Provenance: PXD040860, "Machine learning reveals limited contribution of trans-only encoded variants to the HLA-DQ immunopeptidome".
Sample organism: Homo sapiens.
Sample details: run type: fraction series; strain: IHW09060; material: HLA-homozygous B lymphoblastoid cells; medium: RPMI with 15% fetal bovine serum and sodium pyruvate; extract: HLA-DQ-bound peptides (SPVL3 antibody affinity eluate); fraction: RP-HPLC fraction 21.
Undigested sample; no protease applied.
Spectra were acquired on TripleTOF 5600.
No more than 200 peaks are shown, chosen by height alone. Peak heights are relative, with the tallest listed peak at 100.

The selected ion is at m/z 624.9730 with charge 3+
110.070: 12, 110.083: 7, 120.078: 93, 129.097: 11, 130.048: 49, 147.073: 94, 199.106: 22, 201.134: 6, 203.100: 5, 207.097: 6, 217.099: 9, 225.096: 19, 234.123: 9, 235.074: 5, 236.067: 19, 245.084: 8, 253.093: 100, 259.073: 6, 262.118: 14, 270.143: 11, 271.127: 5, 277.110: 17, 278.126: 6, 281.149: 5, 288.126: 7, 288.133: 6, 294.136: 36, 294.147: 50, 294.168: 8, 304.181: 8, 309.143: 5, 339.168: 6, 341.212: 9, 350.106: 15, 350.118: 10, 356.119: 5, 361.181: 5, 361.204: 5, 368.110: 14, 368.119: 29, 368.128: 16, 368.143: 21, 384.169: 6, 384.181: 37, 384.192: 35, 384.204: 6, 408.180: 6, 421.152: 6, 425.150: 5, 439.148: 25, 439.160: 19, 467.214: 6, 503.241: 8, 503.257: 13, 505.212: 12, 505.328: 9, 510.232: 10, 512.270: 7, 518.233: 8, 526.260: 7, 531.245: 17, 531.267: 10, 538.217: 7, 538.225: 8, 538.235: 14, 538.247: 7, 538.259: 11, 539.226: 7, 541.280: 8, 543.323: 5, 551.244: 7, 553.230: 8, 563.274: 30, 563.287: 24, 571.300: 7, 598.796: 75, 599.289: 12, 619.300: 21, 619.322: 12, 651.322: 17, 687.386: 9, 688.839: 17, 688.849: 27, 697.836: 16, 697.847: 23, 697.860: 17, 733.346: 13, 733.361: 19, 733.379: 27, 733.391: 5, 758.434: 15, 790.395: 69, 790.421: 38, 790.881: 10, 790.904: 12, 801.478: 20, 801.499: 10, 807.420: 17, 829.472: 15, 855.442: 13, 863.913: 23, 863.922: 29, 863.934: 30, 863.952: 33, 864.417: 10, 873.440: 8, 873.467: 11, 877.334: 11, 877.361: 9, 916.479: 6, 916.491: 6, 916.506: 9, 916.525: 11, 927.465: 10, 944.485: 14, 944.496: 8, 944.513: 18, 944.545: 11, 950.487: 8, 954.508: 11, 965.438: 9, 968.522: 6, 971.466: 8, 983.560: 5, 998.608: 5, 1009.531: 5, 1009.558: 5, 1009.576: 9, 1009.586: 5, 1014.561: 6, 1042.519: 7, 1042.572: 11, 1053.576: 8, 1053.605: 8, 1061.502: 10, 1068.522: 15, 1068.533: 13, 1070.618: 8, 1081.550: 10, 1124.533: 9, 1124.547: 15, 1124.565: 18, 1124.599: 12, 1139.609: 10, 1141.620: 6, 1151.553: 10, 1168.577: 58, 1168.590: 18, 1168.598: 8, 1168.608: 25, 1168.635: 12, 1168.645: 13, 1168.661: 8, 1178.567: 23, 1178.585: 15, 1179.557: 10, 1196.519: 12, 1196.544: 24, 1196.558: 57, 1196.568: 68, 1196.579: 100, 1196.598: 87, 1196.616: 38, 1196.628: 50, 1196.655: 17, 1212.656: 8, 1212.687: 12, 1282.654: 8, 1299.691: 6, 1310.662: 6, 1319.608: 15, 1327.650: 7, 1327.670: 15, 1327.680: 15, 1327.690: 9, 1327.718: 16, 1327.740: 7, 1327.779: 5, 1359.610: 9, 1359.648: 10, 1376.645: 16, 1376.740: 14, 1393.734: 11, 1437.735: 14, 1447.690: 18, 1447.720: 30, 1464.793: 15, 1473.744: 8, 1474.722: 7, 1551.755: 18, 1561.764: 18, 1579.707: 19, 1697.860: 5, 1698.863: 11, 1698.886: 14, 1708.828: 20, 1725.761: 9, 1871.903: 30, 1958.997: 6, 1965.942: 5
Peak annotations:
m/z 147.07: y1
m/z 294.15: y2
m/z 408.18: y3
m/z 253.09: b2
m/z 368.12: b3
m/z 439.16: b4
m/z 538.24: b5
m/z 651.32: b6
m/z 807.42: b7
m/z 954.51: b8
m/z 1068.52: b9
m/z 563.27: b10^2+
m/z 1196.58: b11
m/z 598.80: b11^2+
m/z 697.85: b13^2+
m/z 733.36: b14^2+
m/z 790.40: b15^2+
m/z 863.92: b16^2+
m/z 130.05: y1-NH3
m/z 277.11: y2-NH3
m/z 350.11: b3-H2O
m/z 421.15: b4-H2O
m/z 526.26: b9-NH3^2+
m/z 1178.57: b11-H2O
m/z 1376.65: b13-H2O
m/z 688.84: b13-H2O^2+
m/z 1447.72: b14-H2O
m/z 1561.76: b15-H2O
m/z 1708.83: b16-H2O
m/z 225.10: a2
m/z 510.23: a5
m/z 1168.59: a11
m/z 619.30: prec-NH3^3+
m/z 199.11: int PT
m/z 234.12: int FN-CO
m/z 262.12: int FN
m/z 270.14: int APT
m/z 304.18: int RF
m/z 384.19: int PTAN
m/z 110.07: immonium H
m/z 120.08: immonium F
m/z 599.29: b11^2+ 13C
m/z 790.90: b15^2+ 13C
m/z 864.42: b16^2+ 13C
m/z 1179.56: b11-H2O 13C
ID: DHDAVLRFNGAPTANFQ [almost certain]
PTMs: none; Theoretical neutral mass: 1871.8915 Da; Error: +3.0 ppm; Intensity explained: 38%; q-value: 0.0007; Protein's organism: Homo sapiens; Order not shown by the fragments: D1-H2, P12-T13